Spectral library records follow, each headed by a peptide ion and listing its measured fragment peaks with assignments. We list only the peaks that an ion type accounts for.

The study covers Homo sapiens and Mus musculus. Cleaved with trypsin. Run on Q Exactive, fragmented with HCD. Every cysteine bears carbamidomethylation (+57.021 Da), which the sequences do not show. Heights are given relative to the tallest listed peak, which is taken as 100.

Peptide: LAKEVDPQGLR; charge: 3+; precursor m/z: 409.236
86.097 100 immonium L/I
88.040 4 immonium D
101.071 5 immonium Q
102.055 18 immonium E
157.133 6 a2
158.093 4 y1-NH3
175.119 25 y1
277.159 4 y5-NH3++
285.671 10 y5++
288.203 4 y2
345.225 14 y3
456.259 5 y4-NH3
472.243 5 internal KEVD
541.334 4 b5
570.334 14 y5
656.362 6 b6
Confidence: firm

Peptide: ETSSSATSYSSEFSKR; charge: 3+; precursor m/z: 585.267
136.076 100 immonium Y
175.119 63 y1
203.104 25 a2
213.087 23 b2-H2O
231.097 15 b2
303.214 14 y2
502.246 17 y8++
537.312 15 y4
545.765 30 y9++
596.284 34 y10++
631.803 24 y11++
675.320 42 y12++
718.838 17 y13++
753.392 34 y6
762.357 18 y14++
762.858 21 y14++ iso1
840.423 72 y7
1003.485 27 y8
1090.511 33 y9
Confidence: firm